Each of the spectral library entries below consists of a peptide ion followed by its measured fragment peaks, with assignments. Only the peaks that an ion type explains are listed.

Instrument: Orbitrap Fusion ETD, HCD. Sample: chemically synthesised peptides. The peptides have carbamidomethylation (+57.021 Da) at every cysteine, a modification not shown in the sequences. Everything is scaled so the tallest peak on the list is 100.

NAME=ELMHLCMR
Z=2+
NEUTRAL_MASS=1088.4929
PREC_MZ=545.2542
104.053:9[Imm-M]  110.071:17[Imm-H]  175.119:9[y1]  215.139:38[a2]  225.122:5[b2-H2O]  241.113:4[internal MH-CO]  243.134:26[b2]  251.151:3[internal HL]  269.107:10[internal MH]  306.159:5[y2]
356.162:2[b3-H2O]  358.670:65[y5++]  382.191:3[internal LMH]  424.190:38[y6++]  466.190:37[y3]  480.733:10[y7++]  483.238:4[a4]  493.223:12[b4-H2O]  511.234:7[b4]  536.248:100[precursor-H2O++]
579.274:64[y4]  596.322:2[a5]  606.308:3[b5-H2O]  624.312:2[b5]  699.305:3[y5-NH3]  716.333:58[y5]  766.337:4[b6-H2O]  847.373:36[y6]  960.451:2[y7]
END
Probability correct: 0.99

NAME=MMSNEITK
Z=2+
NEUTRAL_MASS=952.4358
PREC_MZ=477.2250
104.053:50[Imm-M]  129.102:23[y1-H2O]  130.086:7[y1-NH3]  147.113:16[y1]  187.144:9[internal IT-CO]  202.082:5[internal SN]  215.139:6[internal IT]  235.093:54[a2]  244.093:17[internal NE]  248.160:26[y2]
263.087:12[b2]  331.124:26[internal SNE]  361.244:14[y3]  444.210:10[internal SNEI]  462.163:10[internal MSNE]  468.218:7[precursor-H2O++]  490.289:5[y4]  604.329:9[y5]  691.362:100[y6]  804.390:8[y7-H2O]
805.383:6[y7-NH3]  822.403:52[y7]
END
Probability correct: 0.99

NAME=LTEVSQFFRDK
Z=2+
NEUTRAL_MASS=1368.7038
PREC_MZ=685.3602
129.102:6[y1-H2O]  147.112:15[y1]  187.145:25[a2]  197.129:27[b2-H2O]  215.139:27[b2]  231.096:7[internal TE]  326.171:57[b3-H2O]  330.168:6[internal TEV]  344.180:34[b3]  415.254:6[a4]
418.238:16[y3]  443.248:4[b4]  464.234:5[y7++]  513.770:14[y8++]  565.301:17[y4]  569.284:5[y9-H2O++]  578.294:31[y9++]  628.816:50[y10++]  676.347:18[precursor-H2O++]  676.855:29[precursor-NH3++]
712.377:28[y5]  840.442:21[y6]  927.468:100[y7]  1026.534:40[y8]  1155.579:35[y9]  1223.595:13[b10]  1256.621:13[y10]
END
Probability correct: 0.99

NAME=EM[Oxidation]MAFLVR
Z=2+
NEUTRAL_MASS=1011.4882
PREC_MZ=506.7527
104.053:6[Imm-M]  120.081:11[Imm-F]  175.119:34[y1]  213.088:7[b2-CH4SO]  259.075:43[b2-H2O]  274.188:29[y2]  277.085:9[b2]  387.272:64[y3]  390.116:80[b3-H2O]  408.126:5[b3]
442.232:5[y7++]  461.152:30[b4-H2O]  474.753:5[precursor-CH4SO++]  534.340:89[y4]  605.377:100[y5]  608.223:8[b5-H2O]  736.418:70[y6]
END
Probability correct: 0.98

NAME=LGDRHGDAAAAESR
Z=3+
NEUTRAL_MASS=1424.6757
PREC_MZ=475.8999
115.087:5[internal AA-CO]  143.081:7[internal AA]  262.151:36[y2]  290.155:8[b5++]  318.666:6[b6++]  376.178:100[b7++]  391.193:18[y3]  411.696:83[b8++]  438.215:5[b9-H2O++]  447.214:49[b9++]
462.231:54[y4]  469.899:8[precursor-H2O+++]  470.224:6[precursor-NH3+++]  482.735:19[b10++]  533.268:78[y5]  570.781:5[y11++]  579.291:6[b5]  604.308:37[y6]  628.291:15[y12++]  648.288:6[y13-NH3++]
656.803:85[y13++]  675.339:32[y7]  751.345:8[b7]  822.382:15[b8]  847.383:9[y9]
END
Probability correct: 0.99